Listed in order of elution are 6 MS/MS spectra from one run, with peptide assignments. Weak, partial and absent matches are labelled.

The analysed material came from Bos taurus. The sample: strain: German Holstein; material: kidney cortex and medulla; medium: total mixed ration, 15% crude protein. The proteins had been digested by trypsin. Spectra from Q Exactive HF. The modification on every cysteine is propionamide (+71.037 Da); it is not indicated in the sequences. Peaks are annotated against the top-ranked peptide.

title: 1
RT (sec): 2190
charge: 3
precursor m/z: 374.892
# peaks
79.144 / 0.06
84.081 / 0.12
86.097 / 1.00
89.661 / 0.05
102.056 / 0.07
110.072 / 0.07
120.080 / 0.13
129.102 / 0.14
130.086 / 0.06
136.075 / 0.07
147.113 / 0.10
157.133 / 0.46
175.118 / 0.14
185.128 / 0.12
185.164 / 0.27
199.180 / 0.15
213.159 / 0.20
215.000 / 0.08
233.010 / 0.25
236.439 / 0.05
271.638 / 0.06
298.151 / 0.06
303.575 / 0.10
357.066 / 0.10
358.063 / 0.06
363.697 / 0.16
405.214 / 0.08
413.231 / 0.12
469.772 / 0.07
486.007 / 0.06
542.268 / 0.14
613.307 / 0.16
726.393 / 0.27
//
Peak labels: 175.118 is y1+; 405.214 is y3+; 542.268 is y4+; 271.638 is y4++; 613.307 is y5+; 726.393 is y6+; 363.697 is y6++; 413.231 is y7++; 469.772 is y8++; 185.128 is b2+; 298.151 is y5-H2O++; 157.133 is a2+; 185.164 is int(IV-CO); 213.159 is int(IV); 86.097 is imm L/I; 110.072 is imm H
Likeliest peptide: ALIVLAHSE[Methyl]R, probability 0.90

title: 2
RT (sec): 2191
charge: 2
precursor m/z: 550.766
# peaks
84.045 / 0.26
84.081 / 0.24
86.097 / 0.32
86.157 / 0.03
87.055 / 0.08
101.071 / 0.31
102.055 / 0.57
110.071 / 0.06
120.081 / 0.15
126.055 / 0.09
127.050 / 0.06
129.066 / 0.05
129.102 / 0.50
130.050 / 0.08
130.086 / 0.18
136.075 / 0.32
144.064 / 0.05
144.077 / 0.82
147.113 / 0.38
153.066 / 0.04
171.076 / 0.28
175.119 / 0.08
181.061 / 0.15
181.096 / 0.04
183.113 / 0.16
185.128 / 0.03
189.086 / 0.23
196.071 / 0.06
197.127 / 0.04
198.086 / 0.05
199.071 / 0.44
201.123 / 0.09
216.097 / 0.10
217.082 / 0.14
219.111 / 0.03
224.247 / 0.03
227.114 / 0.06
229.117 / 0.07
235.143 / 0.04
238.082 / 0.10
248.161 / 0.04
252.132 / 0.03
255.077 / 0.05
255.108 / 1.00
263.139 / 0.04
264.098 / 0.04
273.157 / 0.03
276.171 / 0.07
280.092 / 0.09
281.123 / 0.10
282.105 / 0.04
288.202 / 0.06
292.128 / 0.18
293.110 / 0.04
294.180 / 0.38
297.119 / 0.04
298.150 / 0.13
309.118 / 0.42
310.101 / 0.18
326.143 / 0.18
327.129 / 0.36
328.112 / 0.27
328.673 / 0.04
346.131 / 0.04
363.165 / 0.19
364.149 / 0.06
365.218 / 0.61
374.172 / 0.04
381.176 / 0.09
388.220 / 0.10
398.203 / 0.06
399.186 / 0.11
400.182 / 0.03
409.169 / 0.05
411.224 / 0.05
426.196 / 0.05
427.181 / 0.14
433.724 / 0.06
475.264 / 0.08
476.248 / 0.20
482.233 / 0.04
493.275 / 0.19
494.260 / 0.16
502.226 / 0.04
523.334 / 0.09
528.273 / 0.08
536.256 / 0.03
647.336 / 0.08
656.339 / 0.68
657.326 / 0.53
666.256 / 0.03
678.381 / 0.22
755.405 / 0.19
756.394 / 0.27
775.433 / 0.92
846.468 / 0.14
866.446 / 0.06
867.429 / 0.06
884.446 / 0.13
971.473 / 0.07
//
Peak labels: 147.113 is y1+; 294.180 is y2+; 365.218 is y3+; 493.275 is y4+; 656.339 is y5+; 328.673 is y5++; 755.405 is y6+; 884.446 is y7+; 971.473 is y8+; 217.082 is b2+; 129.102 is y1-H2O+; 130.086 is y1-NH3+; 276.171 is y2-H2O+; 475.264 is y4-H2O+; 476.248 is y4-NH3+; 867.429 is y7-NH3+; 199.071 is b2-H2O+; 328.112 is b3-H2O+; 427.181 is b4-H2O+; 102.055 is a1+; 189.086 is a2+; 363.165 is int(YQA); 84.045 is imm E-H2O; 84.081 is imm K-NH3; 101.071 is imm Q; 120.081 is imm F; 136.075 is imm Y
Likeliest peptide: ESQ[Deamidated]VYQAFK, probability 0.90

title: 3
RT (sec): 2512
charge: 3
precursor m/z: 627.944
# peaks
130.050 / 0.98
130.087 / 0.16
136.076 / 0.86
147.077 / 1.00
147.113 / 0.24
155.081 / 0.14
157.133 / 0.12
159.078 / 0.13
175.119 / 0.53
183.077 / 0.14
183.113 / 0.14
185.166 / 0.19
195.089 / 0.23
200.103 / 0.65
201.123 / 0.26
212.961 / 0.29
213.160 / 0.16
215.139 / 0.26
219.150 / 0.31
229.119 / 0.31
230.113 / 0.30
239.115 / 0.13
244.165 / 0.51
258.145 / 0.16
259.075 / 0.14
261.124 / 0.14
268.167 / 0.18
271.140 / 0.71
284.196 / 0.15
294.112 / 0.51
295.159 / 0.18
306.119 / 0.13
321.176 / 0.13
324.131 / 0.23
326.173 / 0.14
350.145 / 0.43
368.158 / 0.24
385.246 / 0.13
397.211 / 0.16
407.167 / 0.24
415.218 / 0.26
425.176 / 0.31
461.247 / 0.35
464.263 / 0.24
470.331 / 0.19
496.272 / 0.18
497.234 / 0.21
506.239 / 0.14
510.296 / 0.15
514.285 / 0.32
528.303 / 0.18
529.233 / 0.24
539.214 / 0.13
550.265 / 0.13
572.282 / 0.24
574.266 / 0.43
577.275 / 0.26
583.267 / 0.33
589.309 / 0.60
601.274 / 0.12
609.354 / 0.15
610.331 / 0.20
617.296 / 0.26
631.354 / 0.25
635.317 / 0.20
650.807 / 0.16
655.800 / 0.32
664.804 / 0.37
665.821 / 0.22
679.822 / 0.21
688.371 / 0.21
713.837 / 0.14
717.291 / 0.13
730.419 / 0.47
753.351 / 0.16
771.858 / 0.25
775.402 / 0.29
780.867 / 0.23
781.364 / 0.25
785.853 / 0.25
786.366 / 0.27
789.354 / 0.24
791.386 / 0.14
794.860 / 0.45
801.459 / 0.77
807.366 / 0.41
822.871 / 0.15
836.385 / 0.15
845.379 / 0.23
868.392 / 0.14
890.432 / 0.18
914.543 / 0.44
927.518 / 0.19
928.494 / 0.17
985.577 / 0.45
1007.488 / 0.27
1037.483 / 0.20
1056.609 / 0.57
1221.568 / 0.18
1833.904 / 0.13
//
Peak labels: 147.077 is y1+; 294.112 is y2+; 717.291 is y5+; 368.158 is b3+; 425.176 is b4+; 635.317 is b6+; 807.366 is b8+; 583.267 is b10++; 664.804 is b11++; 794.860 is b13++; 868.392 is b14++; 130.050 is y1-NH3+; 230.113 is y2-CH4SO+; 350.145 is b3-H2O+; 407.167 is b4-H2O+; 617.296 is b6-H2O+; 789.354 is b8-H2O+; 574.266 is b10-H2O++; 655.800 is b11-H2O++; 785.853 is b13-H2O++; 268.167 is int(GPL); 136.076 is imm Y
Likeliest peptide: ETHGPLGDW[Oxidation]RYPYM[Oxidation]Q, probability 0.70

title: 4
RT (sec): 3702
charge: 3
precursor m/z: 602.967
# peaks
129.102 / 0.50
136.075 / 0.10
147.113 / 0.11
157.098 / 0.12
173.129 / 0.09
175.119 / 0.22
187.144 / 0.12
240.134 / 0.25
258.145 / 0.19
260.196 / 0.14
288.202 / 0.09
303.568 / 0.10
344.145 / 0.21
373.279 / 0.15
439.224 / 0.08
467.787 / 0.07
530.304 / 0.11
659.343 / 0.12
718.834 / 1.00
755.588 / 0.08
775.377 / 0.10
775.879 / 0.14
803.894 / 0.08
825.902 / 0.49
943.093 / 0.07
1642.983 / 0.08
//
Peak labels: 175.119 is y1+; 530.304 is y4+; 659.343 is y5+; 718.834 is y12++; 775.377 is y13++; 825.902 is y14++; 157.098 is b2+; 258.145 is b3+; 240.134 is b3-H2O+; 129.102 is a2+; 775.879 is y13++ 13C
Likeliest peptide: GVTLPETIEDAENLQR, carrying a sodium ion in place of a proton (+21.982 Da) at an undetermined site, probability 0.40

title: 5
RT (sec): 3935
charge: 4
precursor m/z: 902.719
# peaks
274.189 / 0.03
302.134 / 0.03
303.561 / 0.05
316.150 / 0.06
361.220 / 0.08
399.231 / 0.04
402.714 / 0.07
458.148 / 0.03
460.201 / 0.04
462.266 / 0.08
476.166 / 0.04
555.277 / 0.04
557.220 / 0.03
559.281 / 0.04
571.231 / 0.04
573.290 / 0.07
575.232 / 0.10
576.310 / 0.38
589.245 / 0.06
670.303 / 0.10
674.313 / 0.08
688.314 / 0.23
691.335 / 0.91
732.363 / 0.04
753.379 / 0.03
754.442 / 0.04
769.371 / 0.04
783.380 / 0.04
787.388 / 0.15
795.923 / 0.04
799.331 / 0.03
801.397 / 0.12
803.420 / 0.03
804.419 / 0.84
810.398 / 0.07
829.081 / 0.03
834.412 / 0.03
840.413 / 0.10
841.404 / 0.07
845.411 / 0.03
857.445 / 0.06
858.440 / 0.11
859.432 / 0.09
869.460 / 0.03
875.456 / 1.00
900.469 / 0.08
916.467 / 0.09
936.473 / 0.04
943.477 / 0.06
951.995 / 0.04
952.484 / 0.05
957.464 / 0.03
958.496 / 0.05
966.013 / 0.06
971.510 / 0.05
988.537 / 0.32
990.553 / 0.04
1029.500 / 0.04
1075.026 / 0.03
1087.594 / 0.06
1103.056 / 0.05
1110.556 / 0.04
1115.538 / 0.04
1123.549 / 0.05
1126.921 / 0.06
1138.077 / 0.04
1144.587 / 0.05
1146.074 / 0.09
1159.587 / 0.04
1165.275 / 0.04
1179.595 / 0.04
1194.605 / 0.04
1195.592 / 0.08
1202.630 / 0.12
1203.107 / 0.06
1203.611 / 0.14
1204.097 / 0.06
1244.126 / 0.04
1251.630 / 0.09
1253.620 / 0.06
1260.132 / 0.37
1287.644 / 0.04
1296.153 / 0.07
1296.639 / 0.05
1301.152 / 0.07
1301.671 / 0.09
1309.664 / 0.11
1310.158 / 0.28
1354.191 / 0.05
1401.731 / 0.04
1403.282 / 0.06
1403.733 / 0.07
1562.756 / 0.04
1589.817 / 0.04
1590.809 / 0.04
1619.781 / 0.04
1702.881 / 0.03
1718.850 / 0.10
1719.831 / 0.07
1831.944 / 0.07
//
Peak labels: 274.189 is y2+; 361.220 is y3+; 462.266 is y4+; 576.310 is y5+; 691.335 is y6+; 804.419 is y7+; 402.714 is y7++; 875.456 is y8+; 988.537 is y9+; 1202.630 is y11+; 952.484 is y17++; 316.150 is b3+; 460.201 is b5+; 589.245 is b6+; 688.314 is b7+; 801.397 is b8+; 900.469 is b9+; 1589.817 is b15+; 1702.881 is b16+; 1831.944 is b17+; 916.467 is b17++; 1260.132 is b23++; 840.413 is b23+++; 1309.664 is b24++; 1401.731 is b26++; 1144.587 is b32+++; 559.281 is y5-NH3+; 674.313 is y6-NH3+; 787.388 is y7-NH3+; 857.445 is y8-H2O+; 858.440 is y8-NH3+; 971.510 is y9-NH3+; 943.477 is y17-H2O++; 1146.074 is y20-NH3++; 571.231 is b6-H2O+; 670.303 is b7-H2O+; 783.380 is b8-H2O+; 1251.630 is b23-NH3++; 1301.152 is b24-NH3++; 302.134 is int(SVD); 1310.158 is b24++ 13C; 1590.809 is b15+ 13C
Likeliest peptide: IDSGSEVIVGVNKYQLEKEESVDVLAIDNTSVR picked at isotope +2, probability 0.85; else IDSGSEVIVGVN[Deamidated]KYQLEKEESVDVLAIDNTSVR picked at isotope +1, probability 0.10
The extra dalton could be deamidation or an isotope peak.

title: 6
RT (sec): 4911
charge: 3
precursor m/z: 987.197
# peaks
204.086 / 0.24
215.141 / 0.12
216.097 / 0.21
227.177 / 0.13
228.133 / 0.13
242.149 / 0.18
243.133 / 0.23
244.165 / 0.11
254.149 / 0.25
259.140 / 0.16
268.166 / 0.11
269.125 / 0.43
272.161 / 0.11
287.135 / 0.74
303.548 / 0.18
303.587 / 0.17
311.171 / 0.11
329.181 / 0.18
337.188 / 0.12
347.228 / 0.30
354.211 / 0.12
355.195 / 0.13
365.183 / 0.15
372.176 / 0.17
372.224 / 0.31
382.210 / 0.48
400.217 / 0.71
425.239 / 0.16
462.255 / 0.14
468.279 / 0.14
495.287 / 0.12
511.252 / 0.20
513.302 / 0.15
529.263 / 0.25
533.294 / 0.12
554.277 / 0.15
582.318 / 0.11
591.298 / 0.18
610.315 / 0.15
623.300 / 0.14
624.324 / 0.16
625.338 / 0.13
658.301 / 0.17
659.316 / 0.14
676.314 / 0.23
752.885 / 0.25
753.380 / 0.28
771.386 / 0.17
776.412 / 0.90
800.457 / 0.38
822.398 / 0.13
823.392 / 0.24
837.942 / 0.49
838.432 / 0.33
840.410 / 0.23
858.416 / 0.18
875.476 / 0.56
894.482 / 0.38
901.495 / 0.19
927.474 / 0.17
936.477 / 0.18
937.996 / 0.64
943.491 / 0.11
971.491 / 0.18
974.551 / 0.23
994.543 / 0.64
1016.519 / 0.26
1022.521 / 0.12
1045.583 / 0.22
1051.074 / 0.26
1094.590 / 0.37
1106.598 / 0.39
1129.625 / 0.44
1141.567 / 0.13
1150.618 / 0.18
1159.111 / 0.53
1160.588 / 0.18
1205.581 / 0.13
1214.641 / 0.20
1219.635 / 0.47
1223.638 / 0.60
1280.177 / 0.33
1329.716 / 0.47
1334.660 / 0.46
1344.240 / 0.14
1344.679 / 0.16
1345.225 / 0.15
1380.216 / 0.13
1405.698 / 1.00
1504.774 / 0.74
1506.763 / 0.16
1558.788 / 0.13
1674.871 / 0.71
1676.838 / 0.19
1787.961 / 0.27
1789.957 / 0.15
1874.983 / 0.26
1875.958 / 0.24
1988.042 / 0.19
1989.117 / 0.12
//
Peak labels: 347.228 is y3+; 462.255 is y4+; 591.298 is y5+; 776.412 is y7+; 875.476 is y8+; 974.551 is y9+; 1045.583 is y10+; 1219.635 is y11+; 610.315 is y11++; 1334.660 is y12+; 1405.698 is y13+; 1504.774 is y14+; 752.885 is y14++; 1674.871 is y16+; 837.942 is y16++; 1787.961 is y17+; 894.482 is y17++; 1874.983 is y18+; 937.996 is y18++; 1988.042 is y19+; 994.543 is y19++; 1051.074 is y20++; 1094.590 is y21++; 1159.111 is y22++; 1223.638 is y23++; 1280.177 is y24++; 272.161 is b3+; 329.181 is b4+; 400.217 is b5+; 513.302 is b6+; 771.386 is b8+; 858.416 is b9+; 971.491 is b10+; 659.316 is y12-NH3++; 1150.618 is y22-NH3++; 1214.641 is y23-H2O++; 254.149 is b3-H2O+; 311.171 is b4-H2O+; 382.210 is b5-H2O+; 495.287 is b6-H2O+; 624.324 is b7-H2O+; 753.380 is b8-H2O+; 840.410 is b9-H2O+; 244.165 is a3+; 372.224 is a5+; 216.097 is int(SAG); 227.177 is int(IL); 242.149 is int(GAL); 243.133 is int(LE); 287.135 is int(SAGA); 372.176 is int(LEE)
Likeliest peptide: ISAGALEESILSLGIVADCAVVGKEDSLK picked at isotope +1, probability 0.99